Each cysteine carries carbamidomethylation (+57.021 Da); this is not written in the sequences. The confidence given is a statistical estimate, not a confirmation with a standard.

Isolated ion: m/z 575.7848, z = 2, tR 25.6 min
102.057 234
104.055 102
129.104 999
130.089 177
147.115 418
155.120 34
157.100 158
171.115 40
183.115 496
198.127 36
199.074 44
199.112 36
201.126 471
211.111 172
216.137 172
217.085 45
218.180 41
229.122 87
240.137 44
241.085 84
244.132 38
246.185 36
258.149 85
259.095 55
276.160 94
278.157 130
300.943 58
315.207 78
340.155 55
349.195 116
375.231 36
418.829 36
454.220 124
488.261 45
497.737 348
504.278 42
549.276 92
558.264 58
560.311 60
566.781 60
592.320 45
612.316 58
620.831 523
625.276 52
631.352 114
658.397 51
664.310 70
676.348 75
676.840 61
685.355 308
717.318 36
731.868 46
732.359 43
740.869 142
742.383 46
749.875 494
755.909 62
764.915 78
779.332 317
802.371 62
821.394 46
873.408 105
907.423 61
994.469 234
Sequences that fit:
#1 GVSKDDAEAMK - firm
Elemental formula: C46H79N13O19S | Theoretical neutral mass: 1149.5336 Da | Mass error: +18.6 ppm | Intensity explained: 47% | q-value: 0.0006 | Protein match: Large ribosomal subunit protein bL12 (rplL, A0A2R7ZU75) | Residues: 98-108 | Organism: Carnobacterium divergens | Cleavage: one end was not made by the enzyme
Marked peaks:
- imm. E, 102.06
- imm. M, 104.06
- a2, 129.10
- y1-NH3, 130.09
- y1, 147.12
- b2, 157.10
- a3, 216.14
- b3, 244.13
- y2, 278.16
- internal VSK, 315.21
- y3, 349.20
- y8(2+), 454.22
- y9(2+), 497.74
- y5, 549.28
- p-H2O(2+), 566.78
- y6, 664.31
- y7, 779.33
- b8, 802.37
- b9, 873.41
- y8, 907.42
- y9, 994.47

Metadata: Recorded for this sample: material: bacterial cells; medium: meat simulation medium; time: exponential growth phase. The proteins underwent trypsin digestion. Instrument used: Q Exactive HF-X. Fragmentation used: HCD.